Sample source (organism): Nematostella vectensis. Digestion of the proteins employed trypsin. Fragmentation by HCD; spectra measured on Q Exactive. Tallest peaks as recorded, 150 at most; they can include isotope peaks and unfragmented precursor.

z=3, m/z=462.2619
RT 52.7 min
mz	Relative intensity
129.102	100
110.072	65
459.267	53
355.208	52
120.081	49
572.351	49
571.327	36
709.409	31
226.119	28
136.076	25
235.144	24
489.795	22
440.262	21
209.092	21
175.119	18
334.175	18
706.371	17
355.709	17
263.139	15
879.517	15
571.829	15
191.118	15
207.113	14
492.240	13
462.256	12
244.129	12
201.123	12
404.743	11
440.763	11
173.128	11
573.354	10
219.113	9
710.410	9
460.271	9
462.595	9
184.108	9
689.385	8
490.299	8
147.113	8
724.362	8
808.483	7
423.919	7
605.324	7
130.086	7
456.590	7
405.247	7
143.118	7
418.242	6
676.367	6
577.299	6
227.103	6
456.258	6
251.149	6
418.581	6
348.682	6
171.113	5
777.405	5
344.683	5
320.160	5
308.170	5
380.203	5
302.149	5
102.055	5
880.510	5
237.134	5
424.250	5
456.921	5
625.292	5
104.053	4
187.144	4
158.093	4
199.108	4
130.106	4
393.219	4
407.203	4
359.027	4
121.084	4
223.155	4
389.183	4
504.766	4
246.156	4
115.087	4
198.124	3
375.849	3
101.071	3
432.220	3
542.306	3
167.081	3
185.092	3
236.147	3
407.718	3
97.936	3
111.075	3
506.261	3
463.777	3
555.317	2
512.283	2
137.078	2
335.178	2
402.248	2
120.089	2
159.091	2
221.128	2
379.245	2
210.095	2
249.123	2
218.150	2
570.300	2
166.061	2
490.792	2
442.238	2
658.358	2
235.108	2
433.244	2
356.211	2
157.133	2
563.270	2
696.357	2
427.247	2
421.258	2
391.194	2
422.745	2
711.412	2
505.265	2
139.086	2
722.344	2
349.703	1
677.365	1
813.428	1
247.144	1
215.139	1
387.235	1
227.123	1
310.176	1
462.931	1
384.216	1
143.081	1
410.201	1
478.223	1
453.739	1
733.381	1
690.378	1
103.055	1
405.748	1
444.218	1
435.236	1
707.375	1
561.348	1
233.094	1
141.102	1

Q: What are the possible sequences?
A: DKYVAVHLGQVR, 0.99

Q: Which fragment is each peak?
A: immonium Q (101.071), immonium H (110.072), immonium H 13C (111.075), immonium Y (136.076), immonium Y 13C (137.078), int(VA-CO) (143.118), y(1)-NH3 (158.093), int(VA) (171.113), y(1) (175.119), int(HL-CO) (223.155), b(2)-H2O (226.119), b(2)-NH3 (227.103), b(2)-H2O 13C (227.123), int(YV-CO) (235.144), int(YV-CO) 13C (236.147), int(VH) (237.134), b(2) (244.129), int(HL) (251.149), int(YV) (263.139), int(AVH) (308.170), int(YVA) (334.175), int(YVA) 13C (335.178), y(6)(2+) (355.208), y(6)(2+) 13C (355.709), y(6)(2+) 13C2 (356.211), b(3)-H2O (389.183), y(3) (402.248), y(7)(2+) (404.743), y(7)(2+) 13C (405.247), y(7)(2+) 13C2 (405.748), int(AVHL) (421.258), y(11)(3+) (423.919), y(11)(3+) 13C (424.250), y(8)(2+) (440.262), y(8)(2+) 13C (440.763), y(4)-NH3 (442.238), parent-H2O(3+) (456.258), parent-NH3(3+) (456.590), parent-NH3(3+) 13C (456.921), y(4) (459.267), y(4) 13C (460.271), y(9)(2+) (489.795), y(9)(2+) 13C (490.299), b(4) (506.261), y(10)(2+) (571.327), y(10)(2+) 13C (571.829), y(5) (572.351), y(5) 13C (573.354), b(5) (577.299), b(6)-H2O (658.358), b(6) (676.367), b(6) 13C (677.365), y(6) (709.409), y(6) 13C (710.410), y(6) 13C2 (711.412), y(7) (808.483), b(7) (813.428), y(8) (879.517)
Probable second peptide in the scan: FATLTSER/2 at m/z 462.74, with b(2) (219.113), b(3) (320.160), y(3) (391.194), b(4) (433.244), y(4) (492.240), y(5) (605.324), y(6) (706.371), y(7) (777.405)